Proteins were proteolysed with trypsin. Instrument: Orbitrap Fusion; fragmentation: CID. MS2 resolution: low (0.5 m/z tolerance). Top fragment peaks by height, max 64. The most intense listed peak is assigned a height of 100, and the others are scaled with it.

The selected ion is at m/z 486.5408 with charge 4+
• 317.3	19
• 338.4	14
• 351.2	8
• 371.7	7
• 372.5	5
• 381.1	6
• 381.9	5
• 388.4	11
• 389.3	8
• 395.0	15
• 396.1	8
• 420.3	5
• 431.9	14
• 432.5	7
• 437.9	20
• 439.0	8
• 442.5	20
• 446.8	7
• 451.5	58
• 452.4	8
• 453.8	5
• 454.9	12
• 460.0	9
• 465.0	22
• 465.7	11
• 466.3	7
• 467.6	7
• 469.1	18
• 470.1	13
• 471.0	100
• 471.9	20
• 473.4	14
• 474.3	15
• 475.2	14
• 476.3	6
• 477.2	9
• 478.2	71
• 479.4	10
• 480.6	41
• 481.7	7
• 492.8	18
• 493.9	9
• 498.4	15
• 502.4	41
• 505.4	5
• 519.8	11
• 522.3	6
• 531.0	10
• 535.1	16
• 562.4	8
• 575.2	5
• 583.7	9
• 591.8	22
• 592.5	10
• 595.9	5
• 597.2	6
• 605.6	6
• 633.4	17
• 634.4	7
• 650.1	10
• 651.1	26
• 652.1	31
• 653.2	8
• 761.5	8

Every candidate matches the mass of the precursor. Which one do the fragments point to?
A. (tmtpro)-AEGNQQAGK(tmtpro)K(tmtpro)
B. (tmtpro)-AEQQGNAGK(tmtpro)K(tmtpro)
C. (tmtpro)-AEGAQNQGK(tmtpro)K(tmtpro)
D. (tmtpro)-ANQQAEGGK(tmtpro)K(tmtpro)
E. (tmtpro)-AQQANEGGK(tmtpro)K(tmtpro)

Best fit: C

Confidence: almost certain, 99%
Explained peaks: 451.5 (y1) | 452.4 (y1+i) | 471.0 (y3(2+)) | 477.2 (a2) | 480.6 (y8(3+)) | 502.4 (b7(2+)) | 505.4 (b2) | 531.0 (b8(2+)) | 562.4 (b3) | 633.4 (b4) | 634.4 (b4+i) | 761.5 (b5)